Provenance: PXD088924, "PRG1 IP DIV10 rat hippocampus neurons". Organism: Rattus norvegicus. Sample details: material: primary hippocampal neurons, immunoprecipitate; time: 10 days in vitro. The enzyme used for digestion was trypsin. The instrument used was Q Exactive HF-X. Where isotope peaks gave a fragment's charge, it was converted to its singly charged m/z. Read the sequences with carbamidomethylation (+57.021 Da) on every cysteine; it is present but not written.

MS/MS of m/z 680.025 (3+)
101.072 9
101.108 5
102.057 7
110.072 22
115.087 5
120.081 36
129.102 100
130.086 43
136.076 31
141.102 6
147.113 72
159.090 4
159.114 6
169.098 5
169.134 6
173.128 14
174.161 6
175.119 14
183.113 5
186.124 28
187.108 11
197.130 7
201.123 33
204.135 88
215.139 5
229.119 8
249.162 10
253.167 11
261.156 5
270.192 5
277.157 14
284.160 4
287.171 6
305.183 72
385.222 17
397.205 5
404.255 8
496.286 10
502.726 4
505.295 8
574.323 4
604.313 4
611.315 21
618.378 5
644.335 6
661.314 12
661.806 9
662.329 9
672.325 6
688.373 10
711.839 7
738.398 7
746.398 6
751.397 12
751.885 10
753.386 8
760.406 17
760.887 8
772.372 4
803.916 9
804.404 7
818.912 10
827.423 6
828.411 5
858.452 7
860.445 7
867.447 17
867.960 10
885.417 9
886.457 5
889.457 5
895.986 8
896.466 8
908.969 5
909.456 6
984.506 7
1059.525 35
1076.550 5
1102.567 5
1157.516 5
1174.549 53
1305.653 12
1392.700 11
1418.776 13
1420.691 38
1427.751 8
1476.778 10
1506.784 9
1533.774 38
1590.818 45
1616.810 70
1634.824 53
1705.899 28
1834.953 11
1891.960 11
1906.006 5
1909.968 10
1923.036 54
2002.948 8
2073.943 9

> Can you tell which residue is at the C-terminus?
Lysine (K)

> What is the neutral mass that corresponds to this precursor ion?
Computed: 2037.053 Da. Method: (m/z − 1.00728) × 3.

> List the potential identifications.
{"DIRPEYREDFVLTVTGK": "secure, 99%"}

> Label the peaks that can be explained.
129.102: y(1)-H2O, 204.135: y(2), 147.113: y(1), 305.183: y(3), 1616.810: b(13)-H2O, 1923.036: y(16), 1634.824: b(13), 1174.549: b(9), 130.086: y(1)-NH3, 1533.774: b(12), 1420.691: b(11), 120.081: F immonium, 1059.525: b(8), 201.123: a(2), 136.076: Y immonium, 186.124: y(2)-H2O, 611.315: b(5), 867.447: b(14)(2+), 385.222: b(3), 661.314: b(10)(2+), 187.108: y(2)-NH3, 1891.960: b(16), 1392.700: a(11), 1834.953: b(15), 818.912: y(14)-NH3(2+), 496.286: int IRPE, 229.119: b(2), 404.255: y(4), 1427.751: y(12), 505.295: y(5), 896.466: y(15)-H2O(2+), 102.057: E immonium, 197.130: int LT-H2O, 858.452: b(14)-H2O(2+), 287.171: y(3)-H2O, 909.456: b(15)-NH3(2+), 827.423: y(14)(2+), 270.192: int IR, 1906.006: y(16)-NH3, 101.108: K immonium, 618.378: y(6), 215.139: int LT, 1157.516: b(9)-NH3, 908.969: b(15)-H2O(2+)

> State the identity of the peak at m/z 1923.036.
Ion y(16) is the peak at m/z 1923.036: the last 16 residues (IRPEYREDFVLTVTGK), charge 1+.

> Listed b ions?
b2, b3, b5, b8, b9, b10, b11, b12, b13, b14, b15 and b16.

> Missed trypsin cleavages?
The count is 1, after R7.

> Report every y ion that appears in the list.
y1, y2, y3, y4, y5, y6, y12, y14 and y16.